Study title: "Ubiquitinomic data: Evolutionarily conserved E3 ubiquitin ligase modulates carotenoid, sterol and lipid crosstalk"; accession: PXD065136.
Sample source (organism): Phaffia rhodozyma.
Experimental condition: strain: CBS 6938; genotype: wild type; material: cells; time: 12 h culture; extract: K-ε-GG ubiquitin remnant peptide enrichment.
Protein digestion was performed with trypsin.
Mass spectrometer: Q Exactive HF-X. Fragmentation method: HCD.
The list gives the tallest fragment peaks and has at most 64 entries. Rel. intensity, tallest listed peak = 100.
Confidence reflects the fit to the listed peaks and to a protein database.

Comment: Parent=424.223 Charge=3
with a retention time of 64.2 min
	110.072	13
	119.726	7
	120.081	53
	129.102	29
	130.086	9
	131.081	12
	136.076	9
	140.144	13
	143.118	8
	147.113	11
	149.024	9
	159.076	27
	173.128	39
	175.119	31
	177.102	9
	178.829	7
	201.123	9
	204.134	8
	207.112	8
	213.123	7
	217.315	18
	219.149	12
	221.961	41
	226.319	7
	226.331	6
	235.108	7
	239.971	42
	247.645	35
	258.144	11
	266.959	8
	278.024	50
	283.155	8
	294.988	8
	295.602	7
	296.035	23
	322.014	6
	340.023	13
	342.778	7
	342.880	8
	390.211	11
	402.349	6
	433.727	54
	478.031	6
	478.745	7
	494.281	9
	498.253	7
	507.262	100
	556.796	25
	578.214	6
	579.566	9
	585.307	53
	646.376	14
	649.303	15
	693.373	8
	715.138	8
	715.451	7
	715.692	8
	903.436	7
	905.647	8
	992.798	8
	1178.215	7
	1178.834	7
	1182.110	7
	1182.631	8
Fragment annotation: Imm-F at 120.081 | a2 at 131.081 | Imm-Y at 136.076 | b2 at 159.076 | internal SL-CO at 173.128 | y1 at 175.119 | internal SL at 201.123 | internal FS-CO at 207.112 | internal FS at 235.108 | y3++ at 247.645 | b3 at 258.144 | y6++ at 390.211 | y7++ at 433.727 | y3 at 494.281 | y8-H2O++ at 498.253 | y8++ at 507.262 | y9++ at 556.796 | y10++ at 585.307 | y5-NH3 at 649.303
Suggested sequence: TGVFSLGDYRR, high
Formula: C56H87N17O17
Explained intensity: 49%
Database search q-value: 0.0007
Protein: Cytoplasm protein (A0A0F7SK04)
Position in protein: 49-59
Neutral mass: 1269.647 Da
Stretches of unproven order: L6-D8, Y9-R10